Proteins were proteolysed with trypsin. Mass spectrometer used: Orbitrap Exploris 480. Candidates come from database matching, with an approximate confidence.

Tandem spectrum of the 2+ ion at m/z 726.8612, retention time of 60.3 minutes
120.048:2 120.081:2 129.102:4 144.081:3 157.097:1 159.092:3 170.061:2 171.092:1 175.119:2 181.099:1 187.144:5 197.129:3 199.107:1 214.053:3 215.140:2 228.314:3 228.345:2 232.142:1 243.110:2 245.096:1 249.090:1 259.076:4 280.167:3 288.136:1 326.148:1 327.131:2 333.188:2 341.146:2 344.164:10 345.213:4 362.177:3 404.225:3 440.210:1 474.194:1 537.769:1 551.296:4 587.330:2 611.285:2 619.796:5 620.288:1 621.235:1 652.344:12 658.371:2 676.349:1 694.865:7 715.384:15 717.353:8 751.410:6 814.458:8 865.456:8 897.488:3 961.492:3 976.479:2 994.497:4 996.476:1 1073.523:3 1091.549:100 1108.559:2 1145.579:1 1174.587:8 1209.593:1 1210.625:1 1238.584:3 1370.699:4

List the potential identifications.
LTM(+15.99)PENVTFATGR
Reliability: firm, 99%
Alternatives: nothing close

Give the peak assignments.
120.081 imm(F)
175.119 y1
187.144 a2
197.129 b2-H2O
215.140 b2
232.142 y2
245.096 internal M(+15.99)P
249.090 internal TM(+15.99)
333.188 y3
341.146 internal PEN
344.164 b3-H2O
362.177 b3
404.225 y4
537.769 y10-NH3 2+
551.296 y5
611.285 y11-NH3 2+
619.796 y11 2+
652.344 y6
694.865 parent-CH4SO 2+
751.410 y7
865.456 y8
976.479 y9-H2O
994.497 y9
1091.549 y10
1174.587 y11-CH4SO
1238.584 y11